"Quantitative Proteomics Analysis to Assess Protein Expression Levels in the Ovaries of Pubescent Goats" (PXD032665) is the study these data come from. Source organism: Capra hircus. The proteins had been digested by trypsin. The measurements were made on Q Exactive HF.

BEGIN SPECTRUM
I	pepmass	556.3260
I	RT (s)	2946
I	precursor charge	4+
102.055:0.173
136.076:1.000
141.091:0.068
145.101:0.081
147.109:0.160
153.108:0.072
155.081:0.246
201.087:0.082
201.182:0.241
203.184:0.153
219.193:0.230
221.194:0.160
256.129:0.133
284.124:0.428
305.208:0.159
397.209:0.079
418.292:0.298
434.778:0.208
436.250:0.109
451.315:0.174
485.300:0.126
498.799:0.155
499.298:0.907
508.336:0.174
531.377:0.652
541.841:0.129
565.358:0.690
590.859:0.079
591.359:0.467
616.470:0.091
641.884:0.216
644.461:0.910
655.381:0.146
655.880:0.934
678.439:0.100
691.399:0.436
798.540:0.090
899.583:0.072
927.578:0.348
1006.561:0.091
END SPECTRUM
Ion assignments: 451.315 [y1], 508.336 [y2], 565.358 [y3], 678.439 [y4], 436.250 [b1], 434.778 [b2++], 499.298 [b3++], 591.359 [b5++], 655.880 [b6++], 691.399 [b7++], 201.087 [int(AE)], 102.055 [Imm-E], 136.076 [Imm-Y]
Rank 1: (+304.21)-MK(+304.21)EIAEAYLGGK(+304.21) - 99%
Monoisotopic mass: 2221.2909 Da; Mass error: -7.2 ppm; Matched intensity: 49%; Bond coverage: 10 of 11; Measured neutral mass: 2221.275 Da; Residues the ladder does not order: I4-A5